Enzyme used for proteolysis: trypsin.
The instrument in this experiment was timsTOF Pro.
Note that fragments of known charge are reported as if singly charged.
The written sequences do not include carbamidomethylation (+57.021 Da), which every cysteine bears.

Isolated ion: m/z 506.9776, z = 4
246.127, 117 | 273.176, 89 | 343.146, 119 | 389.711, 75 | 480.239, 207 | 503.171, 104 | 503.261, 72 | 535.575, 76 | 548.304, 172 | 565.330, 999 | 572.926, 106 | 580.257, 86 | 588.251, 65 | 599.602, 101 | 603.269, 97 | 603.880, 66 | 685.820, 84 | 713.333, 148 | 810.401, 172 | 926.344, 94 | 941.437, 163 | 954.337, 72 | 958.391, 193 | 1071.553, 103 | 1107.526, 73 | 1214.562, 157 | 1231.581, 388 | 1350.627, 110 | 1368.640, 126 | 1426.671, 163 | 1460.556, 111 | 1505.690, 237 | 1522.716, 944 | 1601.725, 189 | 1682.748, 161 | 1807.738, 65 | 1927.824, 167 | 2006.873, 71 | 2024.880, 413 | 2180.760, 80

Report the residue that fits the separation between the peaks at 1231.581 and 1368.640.
Gap: 137.059 | Match: histidine (H) | Residue mass: 137.059

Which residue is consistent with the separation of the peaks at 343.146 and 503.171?
The interval measures 160.025 and matches cysteine (C) with carbamidomethylation, residue mass 160.031.

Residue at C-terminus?
Arginine, written R.

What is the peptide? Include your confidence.
PMNCPGHCLMFDHRPR, near certain, 99%

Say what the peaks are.
* 565.33 = y4
* 1071.55 = y8
* 1231.58 = y9
* 1368.64 = y10
* 713.33 = y11^2+
* 1522.72 = y12
* 1682.75 = y13
* 599.60 = y14^3+
* 1927.82 = y15
* 343.15 = b3
* 503.17 = b4
* 954.34 = b8
* 1460.56 = b12
* 548.30 = y4-NH3
* 810.40 = y6-NH3
* 941.44 = y7-NH3
* 1214.56 = y9-NH3
* 1350.63 = y10-H2O
* 1505.69 = y12-NH3
* 926.34 = a8
* 2024.88 = precursor

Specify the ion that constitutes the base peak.
That's y4 at m/z 565.330, in other words the last 4 residues (HRPR), charge 1+.

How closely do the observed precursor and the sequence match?
From the calculated m/z, 506.9760, an error of +3.1 ppm follows.

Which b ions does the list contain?
b3, b4, b8 and b12.